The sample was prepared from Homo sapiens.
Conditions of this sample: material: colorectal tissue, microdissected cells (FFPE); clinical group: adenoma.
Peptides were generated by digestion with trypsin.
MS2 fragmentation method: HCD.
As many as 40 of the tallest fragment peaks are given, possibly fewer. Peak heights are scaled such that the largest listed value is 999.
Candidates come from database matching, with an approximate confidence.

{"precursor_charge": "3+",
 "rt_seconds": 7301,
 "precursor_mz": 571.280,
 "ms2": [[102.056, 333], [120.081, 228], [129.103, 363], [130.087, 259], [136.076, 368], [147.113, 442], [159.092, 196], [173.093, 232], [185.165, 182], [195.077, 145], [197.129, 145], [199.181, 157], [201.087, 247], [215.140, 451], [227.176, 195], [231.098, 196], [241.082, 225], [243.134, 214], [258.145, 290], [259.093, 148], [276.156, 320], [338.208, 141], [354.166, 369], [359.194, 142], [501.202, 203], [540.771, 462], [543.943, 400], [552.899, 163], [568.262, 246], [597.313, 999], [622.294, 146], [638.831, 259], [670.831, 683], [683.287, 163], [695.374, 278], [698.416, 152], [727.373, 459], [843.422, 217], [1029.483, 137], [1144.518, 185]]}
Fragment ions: y1 +K = 147.113, y2 +E = 276.156, y4 +YE = 568.262, y5 +D = 683.287, y8 2+ +RLQ = 540.771, y9 2+ +L = 597.313, y10 2+ +M(ox) = 670.831, y11 2+ +L = 727.373, b2 +EE = 259.093, y1-H2O = 129.103, y1-NH3 = 130.087, y2-H2O = 258.145, y10-CH4SO 2+ = 638.831, y11-CH4SO 2+ = 695.374, b2-H2O = 241.082, b3-H2O = 354.166, b4-H2O = 501.202, a1 = 102.056, a2 = 231.098, int. EL-CO = 215.140, int. EL = 243.134, immonium Y = 136.076
Putative peptide: EELM(ox)LRLQDYEEK
Estimated probability: 0.99
Competing matches: n/a
Formula: C73H118N18O27S
Source protein: Ezrin (EZR, P15311)
Residues: 345-357
Neutral mass: 1710.818 Da
Order taken from the database: R6-Q8, Y10-E11